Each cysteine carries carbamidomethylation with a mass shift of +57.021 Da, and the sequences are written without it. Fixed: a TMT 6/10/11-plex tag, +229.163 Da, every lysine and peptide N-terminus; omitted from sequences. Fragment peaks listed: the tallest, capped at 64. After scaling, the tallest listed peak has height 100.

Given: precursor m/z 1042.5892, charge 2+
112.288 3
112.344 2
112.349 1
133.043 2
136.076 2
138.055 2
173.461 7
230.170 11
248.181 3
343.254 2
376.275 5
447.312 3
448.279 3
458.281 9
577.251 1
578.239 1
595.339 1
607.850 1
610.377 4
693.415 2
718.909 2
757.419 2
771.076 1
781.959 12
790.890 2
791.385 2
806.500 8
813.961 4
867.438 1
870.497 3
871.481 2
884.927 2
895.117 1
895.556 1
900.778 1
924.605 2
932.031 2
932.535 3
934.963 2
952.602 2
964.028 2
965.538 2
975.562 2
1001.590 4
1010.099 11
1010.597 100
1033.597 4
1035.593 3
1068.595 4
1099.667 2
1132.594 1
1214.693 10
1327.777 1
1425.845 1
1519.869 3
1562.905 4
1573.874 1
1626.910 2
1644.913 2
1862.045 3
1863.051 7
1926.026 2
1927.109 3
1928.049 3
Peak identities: 376.275 is y1, 447.312 is y2, 610.377 is y3, 757.419 is y4, 870.497 is y5, 1132.594 is y7, 1626.910 is y9, 813.961 is y9²⁺, 871.481 is y10²⁺, 343.254 is b1, 458.281 is b2, 595.339 is b3, 952.602 is b4, 1099.667 is b5, 1214.693 is b6, 607.850 is b6²⁺, 1327.777 is b7, 693.415 is y4-CH4SO, 806.500 is y5-CH4SO, 1068.595 is y7-CH4SO, 1425.845 is y8-CH4SO, 1562.905 is y9-CH4SO, 781.959 is y9-CH4SO²⁺, 1573.874 is b9-CH4SO, 1644.913 is b10-CH4SO, 924.605 is a4, 1010.597 is prec-CH4SO²⁺, 1033.597 is prec-H2O²⁺, 136.076 is immonium Y, 230.170 is tag ion
Possible peptides:
  LDHKFDLM[Oxidation]YAK | strong
Theoretical neutral mass: 2083.1745 Da
Error: -5.1 ppm
Bond coverage: 10 of 10
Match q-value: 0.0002

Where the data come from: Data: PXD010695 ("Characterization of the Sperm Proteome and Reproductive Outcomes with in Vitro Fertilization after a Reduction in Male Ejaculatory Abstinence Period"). The sample was prepared from Homo sapiens. Conditions of this sample: material: sperm from semen; clinical group: normal. Peptides were produced with trypsin as the protease. Instrument: Orbitrap Fusion; fragmentation: HCD.